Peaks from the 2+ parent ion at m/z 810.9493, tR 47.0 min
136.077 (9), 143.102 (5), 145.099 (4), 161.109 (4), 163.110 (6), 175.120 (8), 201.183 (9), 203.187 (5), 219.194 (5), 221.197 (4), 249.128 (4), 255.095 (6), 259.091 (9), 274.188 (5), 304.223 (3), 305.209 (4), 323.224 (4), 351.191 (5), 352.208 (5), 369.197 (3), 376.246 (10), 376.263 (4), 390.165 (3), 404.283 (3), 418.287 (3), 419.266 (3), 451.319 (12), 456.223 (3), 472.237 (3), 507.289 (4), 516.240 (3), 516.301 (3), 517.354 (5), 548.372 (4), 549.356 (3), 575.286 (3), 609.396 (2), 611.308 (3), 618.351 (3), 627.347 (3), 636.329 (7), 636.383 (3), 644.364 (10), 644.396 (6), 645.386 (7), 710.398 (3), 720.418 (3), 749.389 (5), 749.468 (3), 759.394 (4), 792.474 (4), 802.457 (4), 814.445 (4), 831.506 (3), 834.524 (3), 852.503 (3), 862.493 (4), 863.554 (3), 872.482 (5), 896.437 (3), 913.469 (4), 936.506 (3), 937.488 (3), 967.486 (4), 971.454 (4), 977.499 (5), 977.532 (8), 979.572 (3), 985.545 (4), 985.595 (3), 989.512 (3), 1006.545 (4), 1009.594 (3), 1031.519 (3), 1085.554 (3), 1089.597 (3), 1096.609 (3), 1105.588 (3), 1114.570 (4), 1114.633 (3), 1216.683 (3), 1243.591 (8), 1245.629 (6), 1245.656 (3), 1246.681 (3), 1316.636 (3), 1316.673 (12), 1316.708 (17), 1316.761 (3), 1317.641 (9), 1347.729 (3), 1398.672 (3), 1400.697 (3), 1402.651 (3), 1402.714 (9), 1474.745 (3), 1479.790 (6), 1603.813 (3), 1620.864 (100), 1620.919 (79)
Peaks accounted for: 175.120: y1 +R, 274.188: y2 +V, 644.364: y5 +QLE, 759.394: y6 +D, 872.482: y7 +I, 1245.656: y10 +MEL, 376.246: b1 +[iTRAQ8plex]-A, 507.289: b2 +M, 636.329: b3 +E, 862.493: b5 +LI, 977.532: b6 +D, 1105.588: b7 +Q, 1347.729: b9 +LE, 627.347: y5-NH3, 1096.609: y9-H2O
Putative peptide: [iTRAQ8plex]-AMELIDQLEVR
P(correct): 0.90
Other candidates: none
Modified residues: an iTRAQ 8-plex tag on the N-terminus
Calculated mass: 1619.8859 Da
Explained intensity: 13%
Backbone bonds with an ion: 9 of 10
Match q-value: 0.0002
Residues whose order the peaks leave open: L8-E9

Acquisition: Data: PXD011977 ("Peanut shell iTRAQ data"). The sample analysed here came from Arachis hypogaea. Sample conditions: run type: fraction series; material: shell; extract: high-pH reversed-phase peptide fraction; itraq channels: mixed treatment conditions. Digest: trypsin. Source instrument: TripleTOF 5600.